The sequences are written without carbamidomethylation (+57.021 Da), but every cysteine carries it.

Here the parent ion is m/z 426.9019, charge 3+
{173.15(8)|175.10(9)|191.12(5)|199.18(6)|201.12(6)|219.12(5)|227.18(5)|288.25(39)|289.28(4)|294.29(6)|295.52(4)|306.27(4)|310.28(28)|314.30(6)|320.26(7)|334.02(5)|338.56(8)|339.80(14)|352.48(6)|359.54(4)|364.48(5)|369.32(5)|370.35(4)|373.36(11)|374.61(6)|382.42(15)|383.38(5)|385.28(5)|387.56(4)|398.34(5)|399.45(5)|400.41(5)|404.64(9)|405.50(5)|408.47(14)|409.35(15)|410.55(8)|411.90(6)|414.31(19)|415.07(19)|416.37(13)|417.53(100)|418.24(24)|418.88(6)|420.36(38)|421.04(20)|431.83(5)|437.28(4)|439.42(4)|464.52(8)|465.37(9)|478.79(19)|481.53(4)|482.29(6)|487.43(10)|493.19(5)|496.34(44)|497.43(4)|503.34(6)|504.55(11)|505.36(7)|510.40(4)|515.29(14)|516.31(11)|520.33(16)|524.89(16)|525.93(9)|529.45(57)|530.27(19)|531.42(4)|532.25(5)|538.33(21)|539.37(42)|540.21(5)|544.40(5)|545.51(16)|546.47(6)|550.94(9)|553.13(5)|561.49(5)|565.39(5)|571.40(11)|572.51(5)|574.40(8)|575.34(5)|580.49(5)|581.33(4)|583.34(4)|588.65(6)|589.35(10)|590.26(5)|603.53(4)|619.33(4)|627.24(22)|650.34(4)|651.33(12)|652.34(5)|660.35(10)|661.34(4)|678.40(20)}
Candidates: {"HRPLDGSVEIR": "firm, 99%"}
PTMs: none
Elemental formula: C54H91N19O17
Calculated mass: 1277.6840 Da
Bond coverage: 6 of 10
Stretches of unproven order: R2-D5, G6-S7
Assigned peaks:
m/z 175.10: y(1)
m/z 288.25: y(2)
m/z 310.28: b(5) 2+
m/z 382.42: b(7) 2+
m/z 417.53: y(3)
m/z 421.04: parent-H2O 3+
m/z 496.34: b(9) 2+
m/z 571.40: y(10) 2+
m/z 619.33: b(5)
m/z 660.35: y(6)
m/z 661.34: y(6) isotope

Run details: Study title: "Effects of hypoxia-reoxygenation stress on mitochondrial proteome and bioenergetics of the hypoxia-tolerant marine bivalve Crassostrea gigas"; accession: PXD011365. Sample organism: Magallana gigas. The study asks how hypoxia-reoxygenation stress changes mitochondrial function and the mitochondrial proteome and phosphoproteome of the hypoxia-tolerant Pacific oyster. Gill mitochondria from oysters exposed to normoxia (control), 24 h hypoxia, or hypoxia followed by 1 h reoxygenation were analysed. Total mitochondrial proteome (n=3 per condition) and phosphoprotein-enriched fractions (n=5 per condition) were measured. Proteins were cut into peptides with trypsin. Fragment m/z values are accurate only to about 0.5.